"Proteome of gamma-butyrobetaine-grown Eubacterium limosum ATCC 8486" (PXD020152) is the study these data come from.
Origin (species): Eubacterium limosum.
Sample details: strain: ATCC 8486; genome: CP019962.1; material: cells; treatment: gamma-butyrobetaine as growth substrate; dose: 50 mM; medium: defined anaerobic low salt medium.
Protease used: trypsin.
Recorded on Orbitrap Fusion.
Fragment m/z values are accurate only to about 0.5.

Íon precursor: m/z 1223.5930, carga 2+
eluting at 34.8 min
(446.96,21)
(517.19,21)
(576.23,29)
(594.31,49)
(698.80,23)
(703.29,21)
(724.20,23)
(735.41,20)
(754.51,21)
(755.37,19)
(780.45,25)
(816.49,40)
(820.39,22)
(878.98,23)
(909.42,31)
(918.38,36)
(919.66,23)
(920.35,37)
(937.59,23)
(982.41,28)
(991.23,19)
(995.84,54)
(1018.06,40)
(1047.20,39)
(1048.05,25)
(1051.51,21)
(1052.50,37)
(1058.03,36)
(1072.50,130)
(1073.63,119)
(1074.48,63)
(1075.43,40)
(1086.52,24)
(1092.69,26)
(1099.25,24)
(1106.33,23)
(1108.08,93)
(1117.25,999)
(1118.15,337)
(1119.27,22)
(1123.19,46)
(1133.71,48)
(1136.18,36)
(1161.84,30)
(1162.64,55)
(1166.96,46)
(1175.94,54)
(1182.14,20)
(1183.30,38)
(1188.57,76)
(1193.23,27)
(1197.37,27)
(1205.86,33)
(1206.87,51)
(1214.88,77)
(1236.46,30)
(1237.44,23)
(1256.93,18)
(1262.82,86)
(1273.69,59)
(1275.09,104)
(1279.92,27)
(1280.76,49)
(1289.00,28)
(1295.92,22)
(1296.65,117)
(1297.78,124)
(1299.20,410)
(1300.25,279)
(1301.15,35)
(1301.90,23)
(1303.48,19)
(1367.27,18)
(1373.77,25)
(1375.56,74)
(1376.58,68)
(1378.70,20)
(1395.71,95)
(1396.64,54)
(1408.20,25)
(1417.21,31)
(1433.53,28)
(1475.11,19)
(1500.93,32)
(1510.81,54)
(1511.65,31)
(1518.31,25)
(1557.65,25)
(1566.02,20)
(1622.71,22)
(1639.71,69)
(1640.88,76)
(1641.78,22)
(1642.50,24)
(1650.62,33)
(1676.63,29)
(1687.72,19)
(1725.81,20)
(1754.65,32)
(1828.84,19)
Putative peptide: NVPFFSDEDVYSETLGETIKR, 99%
Mods: none
Formula: C109H164N26O38
Mass error: +0.6 ppm
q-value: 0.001
Neutral mass: 2445.171 Da
Ion assignments: 517.19 -> y4, 703.29 -> y6 +GE, 816.49 -> y7 +L, 1133.71 -> y10 +SET, 1296.65 -> y11 +Y, 1395.71 -> y12 +V, 1510.81 -> y13 +D, 1639.71 -> y14 +E, 1117.25 -> y19(2+), 1051.51 -> b9, 1622.71 -> y14-NH3, 1108.08 -> y19-H2O(2+), 918.38 -> b8-H2O, 1725.81 -> b15-H2O, 1396.64 -> y12+i, 1640.88 -> y14+i